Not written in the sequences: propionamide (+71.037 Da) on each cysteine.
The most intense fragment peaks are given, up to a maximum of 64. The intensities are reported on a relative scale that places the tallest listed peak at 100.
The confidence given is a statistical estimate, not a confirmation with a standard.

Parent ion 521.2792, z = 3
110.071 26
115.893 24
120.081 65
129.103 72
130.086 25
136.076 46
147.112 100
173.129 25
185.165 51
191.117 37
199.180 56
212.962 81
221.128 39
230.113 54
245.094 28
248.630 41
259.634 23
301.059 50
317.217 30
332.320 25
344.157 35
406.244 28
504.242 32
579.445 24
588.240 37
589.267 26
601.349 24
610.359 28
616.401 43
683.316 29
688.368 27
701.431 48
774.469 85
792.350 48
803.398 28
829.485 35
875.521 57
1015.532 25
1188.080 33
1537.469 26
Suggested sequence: TQNPM[+15.9949]VTGTSVLGLK, very strong, 99%
Monoisotopic mass: 1560.8181 Da
Fragment annotation: 129.10 -> y1-18, 130.09 -> y1-17, 147.11 -> y1, 230.11 -> b2, 317.22 -> y3, 344.16 -> b3, 588.24 -> b5, 616.40 -> y6, 774.47 -> y8, 875.52 -> y9

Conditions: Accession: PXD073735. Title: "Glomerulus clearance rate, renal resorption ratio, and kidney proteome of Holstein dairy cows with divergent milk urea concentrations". The sample under study is from Bos taurus. Conditions of this sample: strain: German Holstein; material: kidney cortex and medulla; medium: total mixed ration, 15% crude protein. Peptides were produced with trypsin as the protease. The instrument used was Q Exactive HF.